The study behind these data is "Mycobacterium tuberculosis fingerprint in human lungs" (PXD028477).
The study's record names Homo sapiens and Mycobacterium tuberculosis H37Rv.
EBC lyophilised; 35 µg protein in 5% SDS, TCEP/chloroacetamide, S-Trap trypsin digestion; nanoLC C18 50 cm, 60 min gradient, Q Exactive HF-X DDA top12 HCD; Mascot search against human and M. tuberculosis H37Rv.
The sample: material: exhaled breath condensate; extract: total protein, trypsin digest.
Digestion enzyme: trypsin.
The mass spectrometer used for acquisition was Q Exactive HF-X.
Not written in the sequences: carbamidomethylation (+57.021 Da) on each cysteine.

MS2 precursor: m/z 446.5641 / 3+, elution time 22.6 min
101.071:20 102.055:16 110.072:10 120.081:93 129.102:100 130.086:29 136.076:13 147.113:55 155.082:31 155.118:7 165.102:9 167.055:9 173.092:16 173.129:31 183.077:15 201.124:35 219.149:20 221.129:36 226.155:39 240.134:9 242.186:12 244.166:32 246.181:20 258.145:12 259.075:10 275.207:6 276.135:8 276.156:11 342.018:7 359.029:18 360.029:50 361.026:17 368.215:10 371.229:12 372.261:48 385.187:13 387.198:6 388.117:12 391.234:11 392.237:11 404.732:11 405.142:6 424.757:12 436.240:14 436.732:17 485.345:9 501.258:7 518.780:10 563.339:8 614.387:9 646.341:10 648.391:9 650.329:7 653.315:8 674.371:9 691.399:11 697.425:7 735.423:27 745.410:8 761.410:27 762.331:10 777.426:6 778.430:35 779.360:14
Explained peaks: y1 at 147.113, y2 at 275.207, y3 at 372.261, y4 at 485.345, y5 at 614.387, y8++ at 518.780, y1-H2O at 129.102, y1-NH3 at 130.086, y6-CH4SO at 697.425, y7-H2O++ at 436.240, y7-NH3++ at 436.732, b2-H2O at 183.077, a1 at 102.055, a2 at 173.092, internal-QM(ox)E at 405.142, immonium Q at 101.071, immonium F at 120.081
Potential peptides:
1. EATFQM(ox)ELPKK (confidence 0.99)
Calculated mass: 1336.6697 Da | Precursor error: +0.6 ppm | Cleavages seen: 6 of 10 | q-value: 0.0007 | Precursor neutral mass: 1336.670 Da